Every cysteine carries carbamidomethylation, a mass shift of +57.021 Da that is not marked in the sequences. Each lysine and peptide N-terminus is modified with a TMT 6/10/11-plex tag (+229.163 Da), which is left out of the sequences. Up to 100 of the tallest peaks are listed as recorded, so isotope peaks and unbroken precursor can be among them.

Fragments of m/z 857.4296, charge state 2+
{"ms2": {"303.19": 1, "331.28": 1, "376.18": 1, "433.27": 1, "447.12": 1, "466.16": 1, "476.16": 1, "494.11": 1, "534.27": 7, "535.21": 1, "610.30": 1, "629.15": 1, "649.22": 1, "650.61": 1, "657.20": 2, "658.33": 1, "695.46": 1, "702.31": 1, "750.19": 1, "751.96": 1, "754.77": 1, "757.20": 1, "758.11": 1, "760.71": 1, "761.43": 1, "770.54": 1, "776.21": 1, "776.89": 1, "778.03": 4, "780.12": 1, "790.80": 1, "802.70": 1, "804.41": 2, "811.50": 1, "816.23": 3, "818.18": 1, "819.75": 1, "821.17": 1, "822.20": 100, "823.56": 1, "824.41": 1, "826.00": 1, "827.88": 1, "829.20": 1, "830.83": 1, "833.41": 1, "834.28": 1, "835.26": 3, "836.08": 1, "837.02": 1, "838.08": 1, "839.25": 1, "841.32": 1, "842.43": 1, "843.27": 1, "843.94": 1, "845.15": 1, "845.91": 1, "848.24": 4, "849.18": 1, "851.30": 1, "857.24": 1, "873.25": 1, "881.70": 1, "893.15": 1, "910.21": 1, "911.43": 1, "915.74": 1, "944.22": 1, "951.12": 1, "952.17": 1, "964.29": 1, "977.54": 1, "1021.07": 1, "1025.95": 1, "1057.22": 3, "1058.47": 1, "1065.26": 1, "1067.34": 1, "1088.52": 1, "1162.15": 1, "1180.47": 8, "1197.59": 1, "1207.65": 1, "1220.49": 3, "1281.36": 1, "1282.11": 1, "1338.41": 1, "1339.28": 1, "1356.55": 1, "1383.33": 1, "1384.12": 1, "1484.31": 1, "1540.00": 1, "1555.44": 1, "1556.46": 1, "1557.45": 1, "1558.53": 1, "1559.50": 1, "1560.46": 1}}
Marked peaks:
534.27: y3+ +TGK
1057.22: y7+
1220.49: y8+ +Y
804.41: b4+
1180.47: b7+ +CTD
848.24: p-H2O++
535.21: y3+ isotope
Match: TYYFCTDTGK (99%)
Precursor error: -2.3 ppm
Matched intensity: 15%
Cleavages seen: 4 of 9
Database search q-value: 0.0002
Source protein: Pleckstrin homology domain containing, family A member 5 (Plekha5, E9Q6H8)
Residues: 246-255
Species: Mus musculus
Neutral mass: 1712.845 Da
Order taken from the database: T1-Y2, C5-D7, T8-K10

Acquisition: In terms of species, the sample is from Mus musculus. The peptides result from digestion with trypsin. Frag. method: CID. Fragment tolerance: 0.5 m/z.